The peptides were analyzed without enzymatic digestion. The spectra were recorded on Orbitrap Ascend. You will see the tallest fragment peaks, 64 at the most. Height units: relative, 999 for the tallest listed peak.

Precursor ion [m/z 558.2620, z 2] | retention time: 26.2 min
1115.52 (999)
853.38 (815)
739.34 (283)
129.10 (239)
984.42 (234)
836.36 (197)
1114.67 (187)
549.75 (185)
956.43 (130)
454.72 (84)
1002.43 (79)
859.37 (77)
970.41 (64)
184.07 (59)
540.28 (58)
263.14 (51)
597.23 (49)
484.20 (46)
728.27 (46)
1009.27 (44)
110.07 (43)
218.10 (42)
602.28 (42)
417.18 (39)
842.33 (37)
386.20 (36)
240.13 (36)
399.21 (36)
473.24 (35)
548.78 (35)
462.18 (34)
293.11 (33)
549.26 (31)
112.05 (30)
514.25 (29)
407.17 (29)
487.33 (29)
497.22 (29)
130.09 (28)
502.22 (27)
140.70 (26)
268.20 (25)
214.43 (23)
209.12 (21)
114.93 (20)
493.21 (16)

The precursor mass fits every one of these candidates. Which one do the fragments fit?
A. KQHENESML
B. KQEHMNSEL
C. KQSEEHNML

Selected: C, KQSEEHNML.

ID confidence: very high
Labelled peaks: prec = 1115.52 | b7 = 853.38 | b6 = 739.34 | b8 = 984.42 | b7-NH3 = 836.36 | prec-NH3²⁺ = 549.75 | a8 = 956.43 | y7 = 859.37 | y8-NH3 = 970.41 | y2 = 263.14 | b8-NH3²⁺ = 484.20 | H immonium = 110.07 | b5 = 602.28 | y7-NH3 = 842.33 | b2-NH3 = 240.13 | b4 = 473.24 | prec-H2O²⁺ = 549.26 | y4 = 514.25 | y4-NH3 = 497.22